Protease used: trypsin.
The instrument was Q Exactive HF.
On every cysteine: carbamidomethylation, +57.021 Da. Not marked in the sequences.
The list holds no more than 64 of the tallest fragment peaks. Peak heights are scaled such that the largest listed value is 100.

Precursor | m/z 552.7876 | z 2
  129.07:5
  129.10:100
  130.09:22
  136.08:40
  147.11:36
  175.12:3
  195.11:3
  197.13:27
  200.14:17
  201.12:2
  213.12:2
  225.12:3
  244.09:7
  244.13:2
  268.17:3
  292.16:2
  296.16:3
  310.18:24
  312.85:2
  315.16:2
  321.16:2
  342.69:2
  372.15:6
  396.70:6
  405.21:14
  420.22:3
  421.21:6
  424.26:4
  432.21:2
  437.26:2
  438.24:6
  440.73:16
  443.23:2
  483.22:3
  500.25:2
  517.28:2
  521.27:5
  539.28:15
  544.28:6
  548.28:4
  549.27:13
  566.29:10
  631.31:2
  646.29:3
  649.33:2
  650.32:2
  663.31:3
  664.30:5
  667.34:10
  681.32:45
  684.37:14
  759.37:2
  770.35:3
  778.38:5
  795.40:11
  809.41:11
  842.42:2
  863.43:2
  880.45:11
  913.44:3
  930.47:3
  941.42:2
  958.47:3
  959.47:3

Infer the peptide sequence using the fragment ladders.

The precursor m/z of 552.7876 at charge 2+ translates to a neutral mass of 1103.561 Da.

y-ion series, C-terminus onward, starting at 19.018 (water plus a proton):
y1 147.11: +128.09 = K
y2 310.18: +163.07 = Y
y3 438.24: +128.06 = Q
y4 566.29: +128.05 = Q
y5 681.32: +115.03 = D
y6 809.41: +128.09 = K
y7 880.45: +71.04 = A
What is left from the last y ion to MH+: 224.12 = an unresolved gap

In the b series, reading runs from the N-terminus and begins at a proton (1.007):
b 225.12: +224.11 = an unresolved gap
b 296.16: +71.04 = A
b 424.26: +128.10 = K
b 539.28: +115.02 = D
b 667.34: +128.06 = Q
b 795.40: +128.06 = Q
b 958.47: +163.07 = Y
Subtract the last b ion from the whole peptide (MH+, less water): 128.09 = K

What the steps support is (224.11 Da)AKDQQYK; they leave the rest open.

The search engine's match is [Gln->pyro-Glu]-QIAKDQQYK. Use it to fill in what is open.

The gap of 224.11 is [Gln->pyro-Glu]-QI, calculated 224.116.
Its calculated mass is 1103.561 Da, and the precursor gives 1103.561.

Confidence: high
Marked peaks:
| m/z | ion |
|---|---|
| 129.10 | y1-H2O |
| 130.09 | y1-NH3 |
| 136.08 | Imm-Y |
| 147.11 | y1 |
| 197.13 | a2 |
| 200.14 | internal-AK |
| 225.12 | b2 |
| 244.09 | internal-DQ |
| 268.17 | a3 |
| 292.16 | y2-H2O |
| 296.16 | b3 |
| 310.18 | y2 |
| 315.16 | internal-AKD |
| 372.15 | internal-DQQ |
| 396.70 | y6-NH3 2+ |
| 405.21 | y6 2+ |
| 420.22 | y3-H2O |
| 421.21 | y3-NH3 |
| 424.26 | b4 |
| 432.21 | y7-NH3 2+ |
| 438.24 | y3 |
| 440.73 | y7 2+ |
| 443.23 | internal-AKDQ |
| 500.25 | internal-KDQQ |
| 521.27 | b5-H2O |
| 539.28 | b5 |
| 544.28 | p-NH3 2+ |
| 548.28 | y4-H2O |
| 549.27 | y4-NH3 |
| 566.29 | y4 |
| 649.33 | b6-H2O |
| 650.32 | b6-NH3 |
| 663.31 | y5-H2O |
| 664.30 | y5-NH3 |
| 667.34 | b6 |
| 681.32 | y5 |
| 795.40 | b7 |
| 809.41 | y6 |
| 863.43 | y7-NH3 |
| 880.45 | y7 |
| 930.47 | a8 |
| 958.47 | b8 |
| 959.47 | b8 13C |